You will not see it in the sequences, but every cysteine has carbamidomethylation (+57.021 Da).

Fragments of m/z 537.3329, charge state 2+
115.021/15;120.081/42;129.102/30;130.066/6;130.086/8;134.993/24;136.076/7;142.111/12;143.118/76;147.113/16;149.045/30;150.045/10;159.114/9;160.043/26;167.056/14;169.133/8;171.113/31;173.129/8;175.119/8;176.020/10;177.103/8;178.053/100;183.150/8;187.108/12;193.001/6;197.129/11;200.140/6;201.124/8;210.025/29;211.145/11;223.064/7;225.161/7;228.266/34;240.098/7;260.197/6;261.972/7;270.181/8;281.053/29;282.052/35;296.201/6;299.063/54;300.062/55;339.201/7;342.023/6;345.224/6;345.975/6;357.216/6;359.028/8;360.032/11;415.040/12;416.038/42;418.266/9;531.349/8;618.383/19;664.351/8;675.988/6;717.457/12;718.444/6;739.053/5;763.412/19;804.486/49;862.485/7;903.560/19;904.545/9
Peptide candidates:
1) GIVSVSLGTIK - very strong, 99%
Mods: none
Elemental formula: C48H88N12O15
Mass error: +1.9 ppm
Explained intensity: 27%
Bonds covered: 8 of 10
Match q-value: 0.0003
Neutral mass: 1072.651 Da
Order not shown by the fragments: G1-I2, G8-T9
Peak labels: 147.11 y1, 260.20 y2, 418.27 y4, 531.35 y5, 618.38 y6, 717.46 y7, 804.49 y8, 903.56 y9, 171.11 b2, 270.18 b3, 357.22 b4, 129.10 y1-H2O, 130.09 y1-NH3, 339.20 b4-H2O, 143.12 a2

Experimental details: Sampled organism(s): Temnothorax nylanderi. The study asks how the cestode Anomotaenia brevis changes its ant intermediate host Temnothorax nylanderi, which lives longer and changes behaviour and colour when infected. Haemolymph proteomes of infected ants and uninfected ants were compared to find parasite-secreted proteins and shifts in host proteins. Digestion: trypsin. The spectra come from Q Exactive HF, and fragmentation was by HCD.